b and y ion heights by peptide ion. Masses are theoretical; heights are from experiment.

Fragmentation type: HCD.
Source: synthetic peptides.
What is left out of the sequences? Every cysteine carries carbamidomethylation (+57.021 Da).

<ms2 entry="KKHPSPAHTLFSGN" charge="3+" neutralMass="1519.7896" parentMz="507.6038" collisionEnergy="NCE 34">
<peak_mz>129.1022 133.0608 190.0822 257.1972 277.1143 289.6741 394.2561 424.1827 442.2485 492.7723 549.3143 564.2776 578.3409 622.8486 666.3646 694.8753 746.4308 883.4897 943.4632</peak_mz>
<relInt>20 100 25 17 8 11 17 2 12 32 29 1 2 15 7 15 2 2 2</relInt>
<ann>"b2²⁺" "y1" "y2" "b2" "y3" "b5²⁺" "b3" "y4" "b8²⁺" "b9²⁺" "b10²⁺" "y11²⁺" "b5" "b11²⁺" "b12²⁺" "b13²⁺" "b7" "b8" "y9"</ann>
</ms2>

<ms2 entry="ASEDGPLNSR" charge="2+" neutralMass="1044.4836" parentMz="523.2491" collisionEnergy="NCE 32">
<peak_mz>159.0764 175.1190 262.1510 288.1190 293.6690 322.1797 376.1939 379.6932 403.1460 444.2145 487.7305 489.2780 586.3307 643.3522 758.3792 887.4218 974.4537</peak_mz>
<relInt>30 6 22 3 13 9 31 2 5 2 3 9 48 100 86 35 7</relInt>
<ann>"b2" "y1" "y2" "b3" "y5²⁺" "y6²⁺" "y3" "y7²⁺" "b4" "y8²⁺" "y9²⁺" "y4" "y5" "y6" "y7" "y8" "y9"</ann>
</ms2>

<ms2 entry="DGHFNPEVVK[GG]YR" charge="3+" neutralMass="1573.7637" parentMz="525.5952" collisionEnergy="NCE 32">
<peak_mz>175.1190 286.1166 290.6637 310.1146 334.6430 338.1823 340.1979 389.7321 399.1643 448.6985 457.1830 502.7798 571.2260 580.3202 668.2787 679.3886 778.4570 797.3213 896.3897 907.4996 995.4581</peak_mz>
<relInt>9 2 1 17 13 26 11 2 12 2 13 7 100 64 7 99 79 39 14 8 3</relInt>
<ann>"y1" "b5²⁺" "y3²⁺" "b3" "b6²⁺" "y2" "y4²⁺" "y5²⁺" "b7²⁺" "b8²⁺" "b4" "y7²⁺" "b5" "y3" "b6" "y4" "y5" "b7" "b8" "y6" "b9"</ann>
</ms2>

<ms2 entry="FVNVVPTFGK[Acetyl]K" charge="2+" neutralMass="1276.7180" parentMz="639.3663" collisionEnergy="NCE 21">
<peak_mz>147.1128 247.1441 361.1870 460.2554 516.2979 559.3239 719.4086 818.4771 904.4927 917.5455 1031.5884</peak_mz>
<relInt>8 16 25 37 6 18 100 66 3 8 33</relInt>
<ann>"y1" "b2" "b3" "b4" "y9²⁺" "b5" "y6" "y7" "b8" "y8" "y9"</ann>
</ms2>